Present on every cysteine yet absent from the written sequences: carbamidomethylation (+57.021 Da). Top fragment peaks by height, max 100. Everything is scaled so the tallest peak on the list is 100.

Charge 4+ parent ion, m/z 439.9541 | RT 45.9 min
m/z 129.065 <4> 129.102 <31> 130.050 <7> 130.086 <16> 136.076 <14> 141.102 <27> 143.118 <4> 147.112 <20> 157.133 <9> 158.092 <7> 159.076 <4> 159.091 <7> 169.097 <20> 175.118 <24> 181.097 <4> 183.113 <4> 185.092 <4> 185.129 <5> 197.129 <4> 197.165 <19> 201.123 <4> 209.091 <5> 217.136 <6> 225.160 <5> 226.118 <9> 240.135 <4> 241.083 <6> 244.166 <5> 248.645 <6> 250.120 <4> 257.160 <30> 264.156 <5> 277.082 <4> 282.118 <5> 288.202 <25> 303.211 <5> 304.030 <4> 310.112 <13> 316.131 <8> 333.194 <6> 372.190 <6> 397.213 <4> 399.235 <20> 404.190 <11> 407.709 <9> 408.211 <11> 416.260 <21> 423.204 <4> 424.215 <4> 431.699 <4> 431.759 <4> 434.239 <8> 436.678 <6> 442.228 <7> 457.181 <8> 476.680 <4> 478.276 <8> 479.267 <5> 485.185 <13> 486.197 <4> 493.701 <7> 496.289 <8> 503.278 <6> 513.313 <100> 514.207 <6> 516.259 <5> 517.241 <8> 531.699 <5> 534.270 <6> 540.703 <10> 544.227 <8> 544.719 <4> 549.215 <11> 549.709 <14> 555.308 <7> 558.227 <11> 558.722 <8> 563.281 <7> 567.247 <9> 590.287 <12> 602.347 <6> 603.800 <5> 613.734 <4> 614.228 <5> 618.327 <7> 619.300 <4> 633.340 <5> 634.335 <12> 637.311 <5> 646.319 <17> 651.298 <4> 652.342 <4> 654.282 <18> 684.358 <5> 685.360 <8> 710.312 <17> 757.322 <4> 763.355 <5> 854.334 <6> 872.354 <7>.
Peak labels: 175.118 [y1], 288.202 [y2], 416.260 [y3], 513.313 [y4], 257.160 [y4^2], 310.112 [b3], 457.181 [b4], 514.207 [b5], 757.322 [b7], 872.354 [b8], 436.678 [b8^2], 493.701 [b9^2], 558.227 [b10^2], 158.092 [y1-NH3], 399.235 [y3-NH3], 496.289 [y4-NH3], 248.645 [y4-NH3^2], 854.334 [b8-H2O], 485.185 [b9-NH3^2], 549.215 [b10-H2O^2], 549.709 [b10-NH3^2], 613.734 [b11-H2O^2], 614.228 [b11-NH3^2], 282.118 [a3], 333.194 [internal-FGK]
Candidates:
1) DGHFGKDDNEEPQLR (0.99)
Elemental formula: C73H109N23O28; Explained intensity: 38%; Bonds covered: 11 of 14; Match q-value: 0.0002; Measured neutral mass: 1755.787 Da; Order taken from the database: D1-H3, K6-D7

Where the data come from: Sample details: organism: Loripes orbiculatus with symbionts (Candidatus Thiodiazotropha taylori, Shewanella sp.); material: gill tissue; setting: intertidal seagrass sediment. The sample was digested using trypsin. These are HCD spectra acquired on Q Exactive HF.